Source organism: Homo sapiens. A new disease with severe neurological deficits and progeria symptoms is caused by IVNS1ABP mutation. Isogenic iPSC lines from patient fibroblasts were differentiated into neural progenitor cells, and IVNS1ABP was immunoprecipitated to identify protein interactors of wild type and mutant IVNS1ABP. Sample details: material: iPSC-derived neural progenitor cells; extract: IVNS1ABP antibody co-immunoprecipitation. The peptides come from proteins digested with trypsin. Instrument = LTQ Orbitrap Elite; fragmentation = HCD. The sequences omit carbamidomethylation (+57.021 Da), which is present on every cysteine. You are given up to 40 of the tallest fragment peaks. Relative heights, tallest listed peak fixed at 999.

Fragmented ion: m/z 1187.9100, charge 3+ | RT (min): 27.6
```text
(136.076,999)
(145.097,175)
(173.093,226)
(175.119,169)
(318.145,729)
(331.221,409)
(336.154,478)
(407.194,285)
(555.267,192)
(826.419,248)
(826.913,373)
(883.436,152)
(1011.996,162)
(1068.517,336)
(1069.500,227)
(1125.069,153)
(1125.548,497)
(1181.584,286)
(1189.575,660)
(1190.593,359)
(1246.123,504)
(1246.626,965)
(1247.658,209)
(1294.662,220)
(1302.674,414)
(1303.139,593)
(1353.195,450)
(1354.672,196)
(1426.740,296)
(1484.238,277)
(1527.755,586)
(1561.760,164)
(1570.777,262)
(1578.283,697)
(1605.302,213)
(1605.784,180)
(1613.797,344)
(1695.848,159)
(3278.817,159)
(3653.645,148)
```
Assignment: ATYATSDFTLLELNNAANPAFNLFWAGW[Oxidation]DRR
Assignment confidence: very weak
Close rivals: ATYATSDFTLLELNNAANPAFNLFW[Oxidation]AGWDRR - very weak
Positional isomers that this scan does not fully resolve.
Neutral mass: 3560.708 Da
What each peak is (first sequence):
175.119	y1
331.221	y2
555.267	y8^2
826.419	y13^2
883.436	y14^2
1068.517	y18^2
1125.069	y19^2
1189.575	y20^2
1246.123	y21^2
1302.674	y22^2
1353.195	y23^2
1426.740	y24^2
1484.238	y25^2
1527.755	y26^2
1578.283	y27^2
1613.797	y28^2
173.093	b2
336.154	b3
407.194	b4
1605.302	y28-17^2
318.145	b3-18
145.097	a2
136.076	immonium Y
826.913	y13^2 M+1
1246.626	y21^2 M+1